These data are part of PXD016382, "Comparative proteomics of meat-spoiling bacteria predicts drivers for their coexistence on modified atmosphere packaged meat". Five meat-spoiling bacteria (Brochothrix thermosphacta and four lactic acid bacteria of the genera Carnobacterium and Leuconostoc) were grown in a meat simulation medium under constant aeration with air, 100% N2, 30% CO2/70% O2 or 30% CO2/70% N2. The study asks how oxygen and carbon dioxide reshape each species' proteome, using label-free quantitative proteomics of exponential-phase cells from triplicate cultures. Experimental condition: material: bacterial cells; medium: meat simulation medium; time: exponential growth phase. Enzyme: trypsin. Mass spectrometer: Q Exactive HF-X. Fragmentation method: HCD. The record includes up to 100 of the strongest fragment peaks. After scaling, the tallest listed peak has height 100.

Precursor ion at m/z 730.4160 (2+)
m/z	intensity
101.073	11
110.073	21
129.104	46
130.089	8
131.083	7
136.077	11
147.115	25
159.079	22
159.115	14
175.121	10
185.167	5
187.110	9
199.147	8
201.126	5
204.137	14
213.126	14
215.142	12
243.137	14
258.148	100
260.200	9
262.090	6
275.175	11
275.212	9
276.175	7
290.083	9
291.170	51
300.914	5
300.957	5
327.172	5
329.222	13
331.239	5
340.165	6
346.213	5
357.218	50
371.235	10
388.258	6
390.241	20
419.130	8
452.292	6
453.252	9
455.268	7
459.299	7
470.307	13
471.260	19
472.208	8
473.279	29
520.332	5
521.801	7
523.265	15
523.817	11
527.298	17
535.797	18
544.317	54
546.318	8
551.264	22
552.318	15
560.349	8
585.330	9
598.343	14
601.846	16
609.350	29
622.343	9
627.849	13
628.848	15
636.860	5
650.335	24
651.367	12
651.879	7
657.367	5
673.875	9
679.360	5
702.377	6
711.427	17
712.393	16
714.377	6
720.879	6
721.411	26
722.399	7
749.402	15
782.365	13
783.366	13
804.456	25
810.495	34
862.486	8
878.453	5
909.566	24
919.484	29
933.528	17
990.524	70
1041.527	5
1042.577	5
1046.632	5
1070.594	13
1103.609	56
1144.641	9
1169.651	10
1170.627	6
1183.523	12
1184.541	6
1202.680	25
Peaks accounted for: b3 258.15 | y9 990.52 | y10 1103.61 | b4 357.22 | y1-H2O 129.10 | y8 919.48 | parent-H2O 2+ 721.41 | y1 147.12 | y7 804.46 | y11 1202.68 | b2 159.08 | y11 2+ 601.85 | a4 329.22 | b5 470.31 | internal ELK 371.24 | y2 275.21 | y1-NH3 130.09 | a2 131.08 | b5-H2O 452.29
Likeliest peptide: SAVVLADGTEELKK (confident, 99%)
Mods: none | Precursor mass error: +16.8 ppm | Explained intensity: 36% | Backbone bonds with an ion: 8 of 13 | From protein: ATP-dependent helicase/nuclease subunit A (addA, A0AAW8RAB4) | Protein's organism: Carnobacterium divergens | Observed mass: 1458.817 Da | Stretches of unproven order: S1-A2, G8-L12